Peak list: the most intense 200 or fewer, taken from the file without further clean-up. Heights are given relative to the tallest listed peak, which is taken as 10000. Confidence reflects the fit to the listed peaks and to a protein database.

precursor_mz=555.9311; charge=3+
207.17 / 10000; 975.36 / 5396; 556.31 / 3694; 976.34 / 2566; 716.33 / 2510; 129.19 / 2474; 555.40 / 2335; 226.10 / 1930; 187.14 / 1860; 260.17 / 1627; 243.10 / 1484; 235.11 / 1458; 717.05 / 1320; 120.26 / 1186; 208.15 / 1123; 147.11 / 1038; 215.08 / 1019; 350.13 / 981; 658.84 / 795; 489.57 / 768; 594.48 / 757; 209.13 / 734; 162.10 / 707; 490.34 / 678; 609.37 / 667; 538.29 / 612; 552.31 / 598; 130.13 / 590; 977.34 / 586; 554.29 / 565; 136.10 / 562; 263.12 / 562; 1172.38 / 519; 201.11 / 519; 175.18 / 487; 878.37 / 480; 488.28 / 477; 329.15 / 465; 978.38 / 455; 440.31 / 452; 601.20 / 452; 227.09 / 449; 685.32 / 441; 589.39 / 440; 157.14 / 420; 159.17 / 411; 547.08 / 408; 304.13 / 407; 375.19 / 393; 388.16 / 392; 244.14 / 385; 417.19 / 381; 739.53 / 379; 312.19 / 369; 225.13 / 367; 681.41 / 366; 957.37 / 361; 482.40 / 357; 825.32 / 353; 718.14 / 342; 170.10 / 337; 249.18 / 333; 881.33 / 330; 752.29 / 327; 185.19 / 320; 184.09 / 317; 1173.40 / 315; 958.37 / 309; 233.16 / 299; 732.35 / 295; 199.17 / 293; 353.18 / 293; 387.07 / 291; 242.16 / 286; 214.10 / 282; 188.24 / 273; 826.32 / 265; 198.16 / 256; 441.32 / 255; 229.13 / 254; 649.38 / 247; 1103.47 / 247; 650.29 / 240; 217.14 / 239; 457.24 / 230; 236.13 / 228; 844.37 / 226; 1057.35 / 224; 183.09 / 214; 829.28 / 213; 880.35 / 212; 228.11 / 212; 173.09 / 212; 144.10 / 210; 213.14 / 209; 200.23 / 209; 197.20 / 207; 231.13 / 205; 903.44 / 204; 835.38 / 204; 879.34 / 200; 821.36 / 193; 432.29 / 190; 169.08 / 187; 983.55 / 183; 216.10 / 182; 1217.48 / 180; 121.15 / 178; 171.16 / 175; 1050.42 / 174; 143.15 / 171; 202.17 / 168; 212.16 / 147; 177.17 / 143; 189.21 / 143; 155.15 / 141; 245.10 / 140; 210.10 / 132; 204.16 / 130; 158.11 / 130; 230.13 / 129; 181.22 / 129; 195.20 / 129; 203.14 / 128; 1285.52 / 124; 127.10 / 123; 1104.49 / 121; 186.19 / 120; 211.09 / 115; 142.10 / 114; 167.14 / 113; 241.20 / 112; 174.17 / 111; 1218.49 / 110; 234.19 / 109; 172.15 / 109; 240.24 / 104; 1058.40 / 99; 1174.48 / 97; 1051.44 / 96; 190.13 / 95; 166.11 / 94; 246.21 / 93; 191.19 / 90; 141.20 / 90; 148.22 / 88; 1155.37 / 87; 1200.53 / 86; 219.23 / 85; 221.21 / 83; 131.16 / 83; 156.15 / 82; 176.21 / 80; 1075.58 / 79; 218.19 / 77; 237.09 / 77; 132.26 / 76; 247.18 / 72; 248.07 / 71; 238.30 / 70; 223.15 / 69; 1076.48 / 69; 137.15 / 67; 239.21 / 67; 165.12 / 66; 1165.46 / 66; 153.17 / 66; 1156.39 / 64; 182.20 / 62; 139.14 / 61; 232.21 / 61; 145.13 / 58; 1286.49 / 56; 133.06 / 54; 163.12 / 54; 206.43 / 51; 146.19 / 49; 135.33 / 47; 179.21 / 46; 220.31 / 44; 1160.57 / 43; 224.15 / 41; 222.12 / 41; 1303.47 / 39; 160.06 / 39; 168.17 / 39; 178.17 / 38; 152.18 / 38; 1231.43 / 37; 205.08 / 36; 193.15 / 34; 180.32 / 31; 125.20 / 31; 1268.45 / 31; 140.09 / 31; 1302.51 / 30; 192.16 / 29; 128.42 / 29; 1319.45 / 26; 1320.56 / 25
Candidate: SFDVNKPGCEVDDLK
Confidence: almost certain
Calculated mass: 1664.7716 Da
Precursor mass error: -0.1 ppm
Share of listed intensity explained: 42%
Bond coverage: 10 of 14
Fragment assignments:
mz,ion
207.17,a2
975.36,y9
976.34,y9 13C
716.33,y13++
129.19,y1-H2O
260.17,y2
243.10,y2-NH3
235.11,b2
120.26,imm(F)
147.11,y1
350.13,b3
658.84,y12++
609.37,y11++
552.31,y10++
878.37,y8
488.28,y9++
589.39,y5
375.19,y3
242.16,y2-H2O
1103.47,y10
217.14,b2-H2O
879.34,y8 13C
1104.49,y10 13C

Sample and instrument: The sample was taken from Homo sapiens. Proteins were proteolysed with trypsin. Mass spectrometer: Orbitrap Fusion Lumos. The fragment scans are low resolution (about ±0.5 m/z).